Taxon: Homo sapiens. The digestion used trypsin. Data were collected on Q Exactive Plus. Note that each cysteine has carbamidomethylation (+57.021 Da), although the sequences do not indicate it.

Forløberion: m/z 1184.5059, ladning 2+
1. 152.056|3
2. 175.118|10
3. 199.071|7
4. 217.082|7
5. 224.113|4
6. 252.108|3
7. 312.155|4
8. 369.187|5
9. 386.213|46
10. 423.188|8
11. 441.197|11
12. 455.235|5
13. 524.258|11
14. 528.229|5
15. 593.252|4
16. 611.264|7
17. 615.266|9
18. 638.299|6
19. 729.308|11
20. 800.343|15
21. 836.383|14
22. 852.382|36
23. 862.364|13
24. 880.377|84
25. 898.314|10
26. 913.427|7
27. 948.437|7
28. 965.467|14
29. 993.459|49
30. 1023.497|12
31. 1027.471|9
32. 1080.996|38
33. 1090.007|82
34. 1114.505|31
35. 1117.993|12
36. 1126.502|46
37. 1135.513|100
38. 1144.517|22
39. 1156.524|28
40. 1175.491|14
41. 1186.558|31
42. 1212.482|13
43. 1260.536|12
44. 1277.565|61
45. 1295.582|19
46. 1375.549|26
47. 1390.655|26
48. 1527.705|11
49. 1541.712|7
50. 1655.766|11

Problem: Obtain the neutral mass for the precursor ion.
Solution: From (m/z − 1.00728) × 2 we get 2366.997 Da.

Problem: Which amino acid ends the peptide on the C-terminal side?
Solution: Arginine [R].

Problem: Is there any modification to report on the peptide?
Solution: Yes, cyclisation to pyroglutamate on the N-terminus and phosphorylation on S17.

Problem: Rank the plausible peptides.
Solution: {"[-17.0265]-QISESTNHIYSNLANCS[+79.9663]PNR": "99%"}

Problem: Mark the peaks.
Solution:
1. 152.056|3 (?)
2. 175.118|10 (y1)
3. 199.071|7 (int(SE-H2O))
4. 217.082|7 (int(SE))
5. 224.113|4 (int(NH-CO))
6. 252.108|3 (int(NH))
7. 312.155|4 (b3)
8. 369.187|5 (y3-NH3)
9. 386.213|46 (y3)
10. 423.188|8 (b4-H2O)
11. 441.197|11 (b4)
12. 455.235|5 (y4-H3PO4)
13. 524.258|11 (?)
14. 528.229|5 (b5)
15. 593.252|4 (?)
16. 611.264|7 (b6-H2O)
17. 615.266|9 (y5-H3PO4)
18. 638.299|6 (?)
19. 729.308|11 (y6-H3PO4)
20. 800.343|15 (y7-H3PO4)
21. 836.383|14 (?)
22. 852.382|36 (a8)
23. 862.364|13 (b8-H2O)
24. 880.377|84 (b8)
25. 898.314|10 (y7)
26. 913.427|7 (y8-H3PO4)
27. 948.437|7 (?)
28. 965.467|14 (a9)
29. 993.459|49 (b9)
30. 1023.497|12 (?)
31. 1027.471|9 (y9-H3PO4)
32. 1080.996|38 (?)
33. 1090.007|82 (?)
34. 1114.505|31 (y10-H3PO4)
35. 1117.993|12 (?)
36. 1126.502|46 (?)
37. 1135.513|100 (parent-H3PO4 2+)
38. 1144.517|22 (?)
39. 1156.524|28 (b10)
40. 1175.491|14 (parent-H2O 2+)
41. 1186.558|31 (?)
42. 1212.482|13 (y10)
43. 1260.536|12 (?)
44. 1277.565|61 (y11-H3PO4)
45. 1295.582|19 (?)
46. 1375.549|26 (y11)
47. 1390.655|26 (y12-H3PO4)
48. 1527.705|11 (y13-H3PO4)
49. 1541.712|7 (b14)
50. 1655.766|11 (b15)

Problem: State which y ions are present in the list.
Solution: y1, y3, y7, y10 and y11.

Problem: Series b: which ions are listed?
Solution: b3, b4, b5, b8, b9, b10, b14 and b15.

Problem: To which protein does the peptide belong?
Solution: Mast/stem cell growth factor receptor Kit (KIT, P10721), residues 927 to 946.

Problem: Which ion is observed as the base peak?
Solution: Peak at m/z 1135.513, assigned parent-H3PO4 2+: the whole peptide after loss of phosphoric acid.